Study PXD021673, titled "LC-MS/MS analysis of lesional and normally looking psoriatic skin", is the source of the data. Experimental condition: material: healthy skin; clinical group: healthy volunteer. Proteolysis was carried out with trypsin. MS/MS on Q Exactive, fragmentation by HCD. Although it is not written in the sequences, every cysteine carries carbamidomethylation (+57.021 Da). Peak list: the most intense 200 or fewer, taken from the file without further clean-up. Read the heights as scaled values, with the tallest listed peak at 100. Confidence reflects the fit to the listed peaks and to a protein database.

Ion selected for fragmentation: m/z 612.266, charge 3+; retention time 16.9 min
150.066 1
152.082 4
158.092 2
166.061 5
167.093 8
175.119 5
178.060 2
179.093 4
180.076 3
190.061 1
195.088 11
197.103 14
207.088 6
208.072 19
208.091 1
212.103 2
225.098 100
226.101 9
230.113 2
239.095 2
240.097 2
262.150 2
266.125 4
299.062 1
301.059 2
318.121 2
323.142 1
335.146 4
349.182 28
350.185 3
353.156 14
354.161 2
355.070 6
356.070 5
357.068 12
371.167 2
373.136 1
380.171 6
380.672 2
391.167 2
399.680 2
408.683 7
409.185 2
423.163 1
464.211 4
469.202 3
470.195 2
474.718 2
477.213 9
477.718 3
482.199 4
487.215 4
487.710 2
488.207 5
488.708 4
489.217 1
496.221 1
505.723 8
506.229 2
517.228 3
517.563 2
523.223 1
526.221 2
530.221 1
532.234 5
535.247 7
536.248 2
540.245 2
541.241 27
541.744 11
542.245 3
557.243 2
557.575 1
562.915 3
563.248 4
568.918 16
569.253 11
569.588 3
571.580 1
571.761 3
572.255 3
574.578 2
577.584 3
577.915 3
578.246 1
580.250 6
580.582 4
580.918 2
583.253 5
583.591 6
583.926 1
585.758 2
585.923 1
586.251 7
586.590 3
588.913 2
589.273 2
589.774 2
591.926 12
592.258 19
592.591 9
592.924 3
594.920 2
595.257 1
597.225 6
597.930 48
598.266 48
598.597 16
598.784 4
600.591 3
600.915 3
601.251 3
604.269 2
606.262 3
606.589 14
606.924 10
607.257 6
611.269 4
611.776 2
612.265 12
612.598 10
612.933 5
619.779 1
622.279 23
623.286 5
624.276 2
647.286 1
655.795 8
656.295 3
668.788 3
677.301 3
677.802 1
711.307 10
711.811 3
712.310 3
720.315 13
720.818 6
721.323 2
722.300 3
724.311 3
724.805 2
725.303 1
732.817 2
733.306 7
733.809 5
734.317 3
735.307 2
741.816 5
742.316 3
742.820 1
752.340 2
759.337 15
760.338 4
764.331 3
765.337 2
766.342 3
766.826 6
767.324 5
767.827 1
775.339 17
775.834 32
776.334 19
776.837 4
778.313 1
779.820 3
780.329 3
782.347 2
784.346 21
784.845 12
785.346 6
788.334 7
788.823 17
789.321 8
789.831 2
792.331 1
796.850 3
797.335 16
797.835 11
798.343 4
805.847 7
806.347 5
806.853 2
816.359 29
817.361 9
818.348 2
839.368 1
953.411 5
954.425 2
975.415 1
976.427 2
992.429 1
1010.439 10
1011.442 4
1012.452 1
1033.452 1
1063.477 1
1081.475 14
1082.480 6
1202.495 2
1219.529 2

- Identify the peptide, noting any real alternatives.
  #1 SHQEDR(cit)AGHGHSADSSR, probability 90%

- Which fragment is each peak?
  175.119 = y1, 262.150 = y2, 349.182 = y3, 464.211 = y4, 535.247 = y5, 622.279 = y6, 759.337 = y7, 380.171 = y7++, 816.359 = y8, 408.683 = y8++, 953.411 = y9, 477.213 = y9++, 1010.439 = y10, 505.723 = y10++, 1081.475 = y11, 541.241 = y11++, 619.779 = y12++, 677.301 = y13++, 741.816 = y14++, 805.847 = y15++, 583.253 = y16+++, 225.098 = b2, 353.156 = b3, 482.199 = b4, 597.225 = b5, 158.092 = y1-NH3, 604.269 = y6-H2O, 371.167 = y7-H2O++, 399.680 = y8-H2O++, 992.429 = y10-H2O, 532.234 = y11-H2O++, 668.788 = y13-NH3++, 732.817 = y14-H2O++, 733.306 = y14-NH3++, 796.850 = y15-H2O++, 797.335 = y15-NH3++, 207.088 = b2-H2O, 335.146 = b3-H2O, 778.313 = b15-H2O++, 197.103 = a2, 606.262 = precursor-H2O+++, 606.589 = precursor-NH3+++, 612.265 = precursor+++, 167.093 = GH-CO internal, 195.088 = GH internal, 266.125 = HQ internal, 373.136 = QED internal, 530.221 = QEDR(cit) internal, 208.091 = b2-H2O iso1, 226.101 = b2 iso1, 350.185 = y3 iso1, 354.161 = b3 iso1, 380.672 = y7++ iso1, 409.185 = y8++ iso1, 477.718 = y9++ iso1, 506.229 = y10++ iso1, 536.248 = y5 iso1, 541.744 = y11++ iso1, 542.245 = y11++ iso2, 583.591 = y16+++ iso1, 583.926 = y16+++ iso2, 606.924 = precursor-NH3+++ iso1, 607.257 = precursor-NH3+++ iso2, 612.598 = precursor+++ iso1, 612.933 = precursor+++ iso2, 623.286 = y6 iso1, 677.802 = y13++ iso1, 733.809 = y14-NH3++ iso1, 734.317 = y14-NH3++ iso2, 742.316 = y14++ iso1, 742.820 = y14++ iso2, 760.338 = y7 iso1, 797.835 = y15-NH3++ iso1, 798.343 = y15-NH3++ iso2, 806.347 = y15++ iso1, 806.853 = y15++ iso2, 817.361 = y8 iso1, 1011.442 = y10 iso1, 1012.452 = y10 iso2, 1082.480 = y11 iso1